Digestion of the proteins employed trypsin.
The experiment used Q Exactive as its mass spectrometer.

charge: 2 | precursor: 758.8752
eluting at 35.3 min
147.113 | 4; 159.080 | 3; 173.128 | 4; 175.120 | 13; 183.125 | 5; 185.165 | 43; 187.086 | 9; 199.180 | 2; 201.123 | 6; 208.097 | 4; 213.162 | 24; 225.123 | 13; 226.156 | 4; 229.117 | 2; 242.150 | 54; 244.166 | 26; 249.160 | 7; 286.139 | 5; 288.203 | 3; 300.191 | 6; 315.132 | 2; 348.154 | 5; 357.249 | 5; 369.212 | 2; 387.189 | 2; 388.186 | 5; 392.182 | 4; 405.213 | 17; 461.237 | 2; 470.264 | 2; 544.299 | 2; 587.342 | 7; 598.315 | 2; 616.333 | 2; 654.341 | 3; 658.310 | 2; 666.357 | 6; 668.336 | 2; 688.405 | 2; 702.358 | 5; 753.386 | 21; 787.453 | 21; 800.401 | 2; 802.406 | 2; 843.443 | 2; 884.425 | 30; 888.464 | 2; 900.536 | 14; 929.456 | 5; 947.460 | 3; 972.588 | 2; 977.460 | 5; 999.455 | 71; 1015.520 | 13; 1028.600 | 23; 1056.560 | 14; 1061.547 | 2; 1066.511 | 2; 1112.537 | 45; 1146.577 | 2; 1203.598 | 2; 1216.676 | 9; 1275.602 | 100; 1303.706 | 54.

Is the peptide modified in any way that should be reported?
No, none.

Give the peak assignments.
y1 +R (175.120), y2 +I (288.203), y5 +TNY (666.357), y6 +S (753.386), y7 +M (884.425), y8 +D (999.455), y9 +I (1112.537), y10 +Y (1275.602), b2 +LQ (242.150), b3 +Y (405.213), b2-NH3 (225.123), b3-NH3 (388.186), ID-CO internal (201.123), ID internal (229.117), YID internal (392.182)

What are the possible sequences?
1) LQYIDMSTNYIR, 0.99
Probable co-eluting peptide: IVSSTGALSLTEIPK [z=2] - y1 (147.113), b2 (213.162), y2 (244.166), b3 (300.191), y3 (357.249), y5 (587.342), b7 (616.333), y7 (787.453), y8 (900.536), y10 (1028.600), y12 (1216.676), y13 (1303.706)